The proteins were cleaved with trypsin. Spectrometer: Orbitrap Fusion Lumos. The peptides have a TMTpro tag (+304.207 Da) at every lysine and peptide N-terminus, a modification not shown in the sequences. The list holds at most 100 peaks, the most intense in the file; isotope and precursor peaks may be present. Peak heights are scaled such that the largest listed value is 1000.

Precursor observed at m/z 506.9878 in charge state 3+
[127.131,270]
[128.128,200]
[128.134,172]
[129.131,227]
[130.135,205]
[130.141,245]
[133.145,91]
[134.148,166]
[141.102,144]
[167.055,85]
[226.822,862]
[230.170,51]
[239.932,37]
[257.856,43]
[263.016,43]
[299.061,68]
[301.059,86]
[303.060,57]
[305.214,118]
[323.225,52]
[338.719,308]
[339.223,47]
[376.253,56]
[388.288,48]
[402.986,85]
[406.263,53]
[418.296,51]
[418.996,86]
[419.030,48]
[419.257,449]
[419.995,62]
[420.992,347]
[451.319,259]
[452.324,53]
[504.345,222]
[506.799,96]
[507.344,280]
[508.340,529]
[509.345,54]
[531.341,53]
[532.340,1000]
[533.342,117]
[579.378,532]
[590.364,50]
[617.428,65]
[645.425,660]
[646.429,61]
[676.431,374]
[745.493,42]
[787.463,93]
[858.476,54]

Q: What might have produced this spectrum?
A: NLLPTPAGK
ID confidence: almost certain, 98%

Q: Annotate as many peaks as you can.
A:
127.131 → reporter
128.128 → reporter
128.134 → reporter
129.131 → reporter
130.135 → reporter
130.141 → reporter
133.145 → reporter
134.148 → reporter
305.214 → intact tag
338.719 → y4^2+
339.223 → y4^2+ 13C
419.257 → b1
451.319 → y1
452.324 → y1 13C
504.345 → a2
532.340 → b2
533.342 → b2 13C
579.378 → y3
617.428 → a3
645.425 → b3
646.429 → b3 13C
676.431 → y4

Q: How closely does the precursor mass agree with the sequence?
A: The calculated m/z comes out at 506.9882, for an error of -0.7 ppm.